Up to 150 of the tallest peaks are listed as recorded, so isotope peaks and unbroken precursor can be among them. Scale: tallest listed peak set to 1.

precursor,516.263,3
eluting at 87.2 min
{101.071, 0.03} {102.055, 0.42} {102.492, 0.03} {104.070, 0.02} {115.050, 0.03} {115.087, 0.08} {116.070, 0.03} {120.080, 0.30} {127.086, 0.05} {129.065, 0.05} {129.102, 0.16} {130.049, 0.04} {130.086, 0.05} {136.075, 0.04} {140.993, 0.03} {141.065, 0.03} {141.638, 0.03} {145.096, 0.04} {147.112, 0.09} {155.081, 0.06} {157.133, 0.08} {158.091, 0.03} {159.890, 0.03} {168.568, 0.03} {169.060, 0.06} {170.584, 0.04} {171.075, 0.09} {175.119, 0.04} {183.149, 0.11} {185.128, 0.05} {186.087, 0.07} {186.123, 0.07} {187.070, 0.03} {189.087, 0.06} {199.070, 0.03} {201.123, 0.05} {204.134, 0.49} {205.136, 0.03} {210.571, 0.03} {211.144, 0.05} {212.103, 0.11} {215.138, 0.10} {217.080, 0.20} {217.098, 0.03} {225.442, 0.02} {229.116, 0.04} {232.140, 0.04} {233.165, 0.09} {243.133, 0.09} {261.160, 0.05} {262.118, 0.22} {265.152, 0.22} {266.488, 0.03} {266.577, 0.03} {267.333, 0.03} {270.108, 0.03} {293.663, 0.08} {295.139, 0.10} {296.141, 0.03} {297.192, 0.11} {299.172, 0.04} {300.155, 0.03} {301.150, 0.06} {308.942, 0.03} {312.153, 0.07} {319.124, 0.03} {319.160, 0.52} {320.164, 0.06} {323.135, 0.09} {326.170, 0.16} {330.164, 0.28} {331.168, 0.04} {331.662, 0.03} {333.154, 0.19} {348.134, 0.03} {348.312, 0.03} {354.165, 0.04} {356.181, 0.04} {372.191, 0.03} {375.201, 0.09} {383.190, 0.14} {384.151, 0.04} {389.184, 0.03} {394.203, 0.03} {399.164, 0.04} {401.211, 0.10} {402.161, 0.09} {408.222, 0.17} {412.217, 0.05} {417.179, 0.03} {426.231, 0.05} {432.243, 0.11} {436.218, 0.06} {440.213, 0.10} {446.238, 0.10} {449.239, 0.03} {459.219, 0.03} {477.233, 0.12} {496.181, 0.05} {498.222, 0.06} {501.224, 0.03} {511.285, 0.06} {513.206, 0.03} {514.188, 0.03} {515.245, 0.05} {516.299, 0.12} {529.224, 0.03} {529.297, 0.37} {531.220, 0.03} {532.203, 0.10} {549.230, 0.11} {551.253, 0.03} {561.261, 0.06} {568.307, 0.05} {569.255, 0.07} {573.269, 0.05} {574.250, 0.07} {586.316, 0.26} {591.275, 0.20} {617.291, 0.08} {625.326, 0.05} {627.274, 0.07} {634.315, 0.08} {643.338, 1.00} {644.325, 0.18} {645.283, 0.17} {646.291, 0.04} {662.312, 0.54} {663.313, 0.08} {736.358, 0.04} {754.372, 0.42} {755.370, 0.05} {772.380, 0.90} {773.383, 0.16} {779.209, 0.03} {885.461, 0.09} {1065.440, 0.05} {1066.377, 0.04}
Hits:
  TDIFNALEGGPLDGK | very high
Modified residues: none
Elemental formula: C68H107N17O24
Monoisotopic mass: 1545.7675 Da
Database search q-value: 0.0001
Protein: CBS domain-containing protein (Mp_1g08300, A0AAF6AMW5)
Protein positions: 229-243
Neutral mass: 1545.767 Da
Order not shown by the fragments: T1-D2
Fragment annotation: 102.055 (immonium E), 115.050 (int GG), 120.080 (immonium F), 127.086 (int GP-CO), 129.102 (y1-H2O), 130.086 (y1-NH3), 147.112 (y1), 155.081 (int GP), 157.133 (int AL-CO), 158.091 (int NA-CO), 169.060 (int EG-H2O), 183.149 (int PL-CO), 185.128 (int AL), 186.087 (int NA), 186.123 (y2-H2O), 187.070 (int EG), 189.087 (a2), 199.070 (b2-H2O), 201.123 (int DI-CO), 204.134 (y2), 205.136 (y2 13C), 211.144 (int PL), 212.103 (int GGP), 215.138 (int LE-CO), 217.080 (b2), 229.116 (int DI), 233.165 (int IF-CO), 243.133 (int LE), 261.160 (int IF), 262.118 (int FN), 265.152 (y5²⁺), 293.663 (y6²⁺), 299.172 (int NAL), 300.155 (int LEG), 301.150 (y3-H2O), 312.153 (b3-H2O), 319.160 (y3), 320.164 (y3 13C), 326.170 (int PLD), 330.164 (b3), 331.168 (b3 13C), 333.154 (int FNA), 375.201 (int IFN), 383.190 (int GPLD), 432.243 (y4), 446.238 (int IFNA), 449.239 (a4), 459.219 (b4-H2O), 477.233 (b4), 511.285 (y5-H2O), 529.297 (y5), 568.307 (y6-H2O), 573.269 (b5-H2O), 574.250 (b5-NH3), 586.316 (y6), 591.275 (b5), 625.326 (y7-H2O), 634.315 (a6), 643.338 (y7), 645.283 (b6-NH3), 646.291 (b6-NH3 13C), 662.312 (b6), 663.313 (b6 13C), 754.372 (y8-H2O), 755.370 (y8-H2O 13C), 772.380 (y8), 773.383 (y8 13C), 885.461 (y9)

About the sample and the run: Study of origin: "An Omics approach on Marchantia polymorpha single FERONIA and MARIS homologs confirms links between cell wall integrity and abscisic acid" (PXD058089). This sample is of Marchantia polymorpha origin. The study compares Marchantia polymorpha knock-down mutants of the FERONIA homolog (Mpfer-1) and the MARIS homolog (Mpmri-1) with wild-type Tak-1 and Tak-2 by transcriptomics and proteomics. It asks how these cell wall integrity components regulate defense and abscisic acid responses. Recorded for this sample: run type: fraction series; material: thallus with rhizoids; pooled conditions: Tak-1, Tak-2, Mpfer-1, Mpmri-1; extract: strong cation exchange fractionation; fraction: SCX fraction 6. Digestion enzyme: trypsin. For these measurements the instrument was Q Exactive Plus and fragmentation was done by HCD.